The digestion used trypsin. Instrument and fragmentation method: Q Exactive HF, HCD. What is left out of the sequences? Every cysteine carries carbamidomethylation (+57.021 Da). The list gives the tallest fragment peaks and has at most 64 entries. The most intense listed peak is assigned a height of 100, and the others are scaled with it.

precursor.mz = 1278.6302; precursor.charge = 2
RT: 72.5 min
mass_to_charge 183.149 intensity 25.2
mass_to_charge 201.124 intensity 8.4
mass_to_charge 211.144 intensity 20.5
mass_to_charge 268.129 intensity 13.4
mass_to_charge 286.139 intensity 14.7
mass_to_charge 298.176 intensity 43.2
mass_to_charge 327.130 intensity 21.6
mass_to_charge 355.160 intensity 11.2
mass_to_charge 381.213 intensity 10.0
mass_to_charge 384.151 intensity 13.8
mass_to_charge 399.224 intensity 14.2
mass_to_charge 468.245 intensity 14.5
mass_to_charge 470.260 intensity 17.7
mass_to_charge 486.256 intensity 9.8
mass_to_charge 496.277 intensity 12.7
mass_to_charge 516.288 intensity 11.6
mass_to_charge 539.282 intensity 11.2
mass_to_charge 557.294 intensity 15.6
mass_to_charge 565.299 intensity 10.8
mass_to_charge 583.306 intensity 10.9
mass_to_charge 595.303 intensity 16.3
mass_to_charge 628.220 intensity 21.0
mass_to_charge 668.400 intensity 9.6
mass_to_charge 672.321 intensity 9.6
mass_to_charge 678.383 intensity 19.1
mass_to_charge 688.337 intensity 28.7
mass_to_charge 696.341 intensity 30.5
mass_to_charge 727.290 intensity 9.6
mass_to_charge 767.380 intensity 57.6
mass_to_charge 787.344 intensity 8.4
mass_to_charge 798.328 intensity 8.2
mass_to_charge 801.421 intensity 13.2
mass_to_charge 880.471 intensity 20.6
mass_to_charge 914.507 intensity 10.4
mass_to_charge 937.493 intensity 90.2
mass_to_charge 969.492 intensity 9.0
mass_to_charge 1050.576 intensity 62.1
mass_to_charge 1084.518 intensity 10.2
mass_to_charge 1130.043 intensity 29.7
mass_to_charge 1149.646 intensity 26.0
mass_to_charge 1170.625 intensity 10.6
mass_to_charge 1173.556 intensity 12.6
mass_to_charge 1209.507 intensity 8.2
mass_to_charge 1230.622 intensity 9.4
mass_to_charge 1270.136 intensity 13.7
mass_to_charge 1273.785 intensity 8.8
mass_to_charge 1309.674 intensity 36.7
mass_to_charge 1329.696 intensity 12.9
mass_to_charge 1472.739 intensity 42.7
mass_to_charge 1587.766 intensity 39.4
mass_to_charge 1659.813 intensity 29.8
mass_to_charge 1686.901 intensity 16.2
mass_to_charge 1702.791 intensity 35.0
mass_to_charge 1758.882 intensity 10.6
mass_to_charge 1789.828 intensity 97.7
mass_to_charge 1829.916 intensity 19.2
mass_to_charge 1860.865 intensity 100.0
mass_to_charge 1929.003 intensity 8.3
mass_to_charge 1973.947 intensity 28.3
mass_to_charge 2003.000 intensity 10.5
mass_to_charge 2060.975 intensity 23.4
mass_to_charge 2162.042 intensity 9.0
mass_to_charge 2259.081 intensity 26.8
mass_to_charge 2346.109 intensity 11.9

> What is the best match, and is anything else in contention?
PISPTSLASDDYCVLGLATCFLR
Estimated confidence: 0.99

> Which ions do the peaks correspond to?
183.149: a2, 201.124: internal IS, 211.144: b2, 268.129: internal SPT-H2O, 286.139: internal SPT, 298.176: b3, 399.224: internal ISPT, 470.260: internal PTSLA, 496.277: b5, 557.294: internal PTSLAS, 565.299: b6-H2O, 583.306: b6, 595.303: y4, 678.383: b7-H2O, 767.380: y6, 880.471: y7, 937.493: y8, 969.492: b10, 1050.576: y9, 1084.518: b11, 1130.043: y20 2+, 1149.646: y10, 1173.556: y21 2+, 1309.674: y11, 1472.739: y12, 1587.766: y13, 1702.791: y14, 1789.828: y15, 1860.865: y16, 1973.947: y17, 2060.975: y18, 2162.042: y19, 2259.081: y20, 2346.109: y21

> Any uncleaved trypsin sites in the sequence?
No site was missed.

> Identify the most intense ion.
For m/z 1860.865, the assignment is y16: the last 16 residues (ASDDYCVLGLATCFLR), charge 1+.

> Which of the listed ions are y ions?
y4, y6, y7, y8, y9, y10, y11, y12, y13, y14, y15, y16, y17, y18, y19, y20 and y21.